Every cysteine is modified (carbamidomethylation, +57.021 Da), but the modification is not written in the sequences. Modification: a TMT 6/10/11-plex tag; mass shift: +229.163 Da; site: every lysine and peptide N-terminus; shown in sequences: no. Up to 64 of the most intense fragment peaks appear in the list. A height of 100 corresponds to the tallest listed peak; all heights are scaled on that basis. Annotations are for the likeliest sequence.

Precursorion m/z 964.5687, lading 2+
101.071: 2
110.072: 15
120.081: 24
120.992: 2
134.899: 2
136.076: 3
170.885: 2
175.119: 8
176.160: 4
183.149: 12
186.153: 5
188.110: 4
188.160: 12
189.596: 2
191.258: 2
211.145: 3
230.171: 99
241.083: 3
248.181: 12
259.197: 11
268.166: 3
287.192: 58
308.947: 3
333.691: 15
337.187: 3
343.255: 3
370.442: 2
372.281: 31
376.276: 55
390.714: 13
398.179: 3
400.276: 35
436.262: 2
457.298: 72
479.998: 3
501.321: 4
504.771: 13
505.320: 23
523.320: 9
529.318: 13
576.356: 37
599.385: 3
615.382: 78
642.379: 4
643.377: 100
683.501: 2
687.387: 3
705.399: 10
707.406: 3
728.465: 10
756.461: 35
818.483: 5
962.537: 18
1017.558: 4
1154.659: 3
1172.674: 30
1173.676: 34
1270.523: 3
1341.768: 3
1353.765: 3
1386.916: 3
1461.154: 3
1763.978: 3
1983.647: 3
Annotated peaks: 643.377 (b4) | 230.171 (tag ion) | 615.382 (a4) | 457.298 (b3) | 287.192 (b1) | 376.276 (y1) | 576.356 (y3) | 400.276 (b2) | 756.461 (b5) | 1173.676 (y9 13C) | 372.281 (a2) | 1172.674 (y9) | 505.320 (y2) | 962.537 (y7) | 183.149 (internal LP-CO) | 259.197 (a1) | 705.399 (y4) | 728.465 (a5) | 818.483 (y5) | 1154.659 (y9-H2O) | 268.166 (internal PLG) | 211.145 (internal LP) | 687.387 (y4-H2O)
Best candidate: GIGWLPLGSLEAEK
P(correct): 99%
Modified residues: only the fixed ones; Molecular formula: C84[13C]8H148N18[15N]2O24; Error: +2.3 ppm; Explained intensity: 77%; Bonds covered: 11 of 13; Observed mass: 1927.123 Da

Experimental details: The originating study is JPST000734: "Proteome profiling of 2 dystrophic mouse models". The sample is from Mus musculus. Conditions of this sample: strain: C57BL/6 background; material: tibialis anterior muscle; health: mixed: healthy and Duchenne muscular dystrophy models; time: 80 weeks of age; multiplexed genotypes: wild type, mdx, mdx52 (3 mice each); fraction: IEF fraction 60. The protease used was trypsin. Mass spectrometer: Q Exactive. Fragmentation method: HCD.